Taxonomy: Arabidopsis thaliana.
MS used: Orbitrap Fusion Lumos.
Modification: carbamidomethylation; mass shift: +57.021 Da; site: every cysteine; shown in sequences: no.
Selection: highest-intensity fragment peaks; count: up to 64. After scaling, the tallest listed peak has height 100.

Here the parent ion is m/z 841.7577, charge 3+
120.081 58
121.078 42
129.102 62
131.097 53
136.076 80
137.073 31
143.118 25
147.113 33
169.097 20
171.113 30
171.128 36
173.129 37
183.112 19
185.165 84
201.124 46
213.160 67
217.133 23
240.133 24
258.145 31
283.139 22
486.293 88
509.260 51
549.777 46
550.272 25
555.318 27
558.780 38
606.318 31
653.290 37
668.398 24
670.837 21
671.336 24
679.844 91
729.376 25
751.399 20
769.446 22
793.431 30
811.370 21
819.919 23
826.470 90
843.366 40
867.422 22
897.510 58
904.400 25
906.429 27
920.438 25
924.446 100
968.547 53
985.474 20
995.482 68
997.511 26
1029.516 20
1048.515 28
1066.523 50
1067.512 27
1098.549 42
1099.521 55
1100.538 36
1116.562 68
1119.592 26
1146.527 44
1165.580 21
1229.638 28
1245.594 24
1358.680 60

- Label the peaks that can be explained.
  {"147.113": "y1 +K", "486.293": "y4 +PLE", "653.290": "y5 +S(+79.97)", "867.422": "y7 +TL", "924.446": "y8 +G", "995.482": "y9 +A", "1066.523": "y10 +A", "1165.580": "y11 +V", "213.160": "b2 +IV", "1029.516": "b10", "1116.562": "b11 +S", "558.780": "b11^2", "1229.638": "b12 +I", "1358.680": "b13 +E", "679.844": "b13^2", "729.376": "b14^2 +V", "129.102": "y1-H2O", "258.145": "y2-H2O", "555.318": "y5-H3PO4", "668.398": "y6-H3PO4", "769.446": "y7-H3PO4", "826.470": "y8-H3PO4", "906.429": "y8-H2O", "897.510": "y9-H3PO4", "968.547": "y10-H3PO4", "1048.515": "y10-H2O", "1098.549": "b11-H2O", "1099.521": "b11-NH3", "549.777": "b11-H2O^2", "550.272": "b11-NH3^2", "606.318": "b12-H2O^2", "670.837": "b13-H2O^2", "671.336": "b13-NH3^2", "819.919": "b17-H2O^2", "185.165": "a2", "143.118": "internal-VA-CO", "171.113": "internal-VA", "173.129": "internal-SL-CO", "183.112": "internal-SL-H2O", "201.124": "internal-SL", "1067.512": "y10 isotope", "1100.538": "b11-NH3 isotope"}

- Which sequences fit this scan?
  IVSGDKSLNDSIEVAAGTLS(+79.97)PLEK (0.99)

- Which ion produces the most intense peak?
  m/z 924.446 is y8: the last 8 residues (GTLSPLEK), charge 1+.

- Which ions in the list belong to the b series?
  b2, b10, b11, b12, b13 and b14.